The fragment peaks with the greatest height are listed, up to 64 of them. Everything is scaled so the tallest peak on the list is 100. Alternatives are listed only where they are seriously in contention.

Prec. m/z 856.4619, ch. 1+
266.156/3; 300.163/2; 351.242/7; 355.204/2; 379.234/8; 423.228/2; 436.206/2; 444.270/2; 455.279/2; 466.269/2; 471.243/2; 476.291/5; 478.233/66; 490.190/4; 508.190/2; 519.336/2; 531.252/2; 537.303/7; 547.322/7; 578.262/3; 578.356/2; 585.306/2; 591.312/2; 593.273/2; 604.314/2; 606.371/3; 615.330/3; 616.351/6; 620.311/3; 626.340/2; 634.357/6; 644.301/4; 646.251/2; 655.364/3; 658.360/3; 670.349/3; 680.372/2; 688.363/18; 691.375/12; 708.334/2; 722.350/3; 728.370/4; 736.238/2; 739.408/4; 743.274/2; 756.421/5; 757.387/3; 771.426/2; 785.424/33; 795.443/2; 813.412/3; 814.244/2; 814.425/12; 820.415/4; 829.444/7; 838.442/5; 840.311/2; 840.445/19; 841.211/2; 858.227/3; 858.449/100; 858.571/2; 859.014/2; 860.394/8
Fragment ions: [(478.233, "y(5)+"), (591.312, "y(6)+"), (688.363, "y(7)+"), (785.424, "y(8)+"), (266.156, "b(3)+"), (379.234, "b(4)+"), (476.291, "b(5)+"), (547.322, "b(6)+"), (634.357, "b(7)+"), (691.375, "b(8)+"), (670.349, "y(7)-H2O+"), (616.351, "b(7)-H2O+"), (351.242, "a(4)+"), (519.336, "a(6)+"), (838.442, "prec-H2O+"), (466.269, "PLPAS internal")]
Rank 1: APPLPASGF
Estimated confidence: confident
Mods: none
Monoisotopic mass: 855.4491 Da
Mass error: +6.5 ppm
From protein: Protein enabled homolog (ENAH, Q8N8S7)
Location: 369-377
Taxon: Homo sapiens

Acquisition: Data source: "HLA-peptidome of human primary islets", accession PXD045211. The analysed material came from Homo sapiens. Conditions of this sample: material: pancreatic islets; clinical group: non-diabetic donor; treatment: none (untreated); extract: HLA class I-bound peptides (W6/32 immunoprecipitation). Keep in mind that nobody digested this sample with a protease before measuring it. MS used: timsTOF SCP.